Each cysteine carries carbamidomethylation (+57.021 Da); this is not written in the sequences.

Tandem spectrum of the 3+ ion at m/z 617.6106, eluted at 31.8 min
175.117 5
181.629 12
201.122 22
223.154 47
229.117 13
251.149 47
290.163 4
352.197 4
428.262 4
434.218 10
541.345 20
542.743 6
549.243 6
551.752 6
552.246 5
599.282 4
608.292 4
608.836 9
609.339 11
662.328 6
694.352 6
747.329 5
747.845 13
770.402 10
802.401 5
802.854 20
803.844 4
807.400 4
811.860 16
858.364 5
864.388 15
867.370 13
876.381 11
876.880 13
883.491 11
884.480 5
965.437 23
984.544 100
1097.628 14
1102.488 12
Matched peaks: 175.117 [y1 +R], 434.218 [y3 +MQ], 549.243 [y4 +D], 662.328 [y5 +I], 864.388 [y7 +SD], 965.437 [y8 +T], 1102.488 [y9 +H], 551.752 [y9^2], 608.292 [y10^2 +L], 747.329 [y12^2 +YD], 811.860 [y13^2 +E], 876.381 [y14^2 +E], 229.117 [b2 +VE], 542.743 [y9-H2O^2], 599.282 [y10-H2O^2], 802.854 [y13-H2O^2], 867.370 [y14-H2O^2], 201.122 [a2], 352.197 [int. LHT], 876.880 [y14^2 isotope]
Suggested sequence: VEEYDLHTSDIDMQR
Chance of being right: 0.99
Mods: none; Chemical formula: C77H119N21O30S; Matched intensity: 39%; Backbone bonds with an ion: 11 of 14; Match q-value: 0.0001; Source protein: Kelch repeat-containing protein 1 (KEL1, P38853); Residues: 425-439; Species: Saccharomyces cerevisiae; Neutral mass: 1849.810 Da

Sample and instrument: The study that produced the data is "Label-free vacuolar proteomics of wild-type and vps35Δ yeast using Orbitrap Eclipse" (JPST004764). Taxon: Saccharomyces cerevisiae. Sample conditions: strain: BY4741; material: isolated vacuoles; genotype: vps35 deletion; time: stationary phase. Digestion of the proteins employed trypsin. Tandem mass spectra were obtained on Orbitrap Eclipse by means of HCD fragmentation.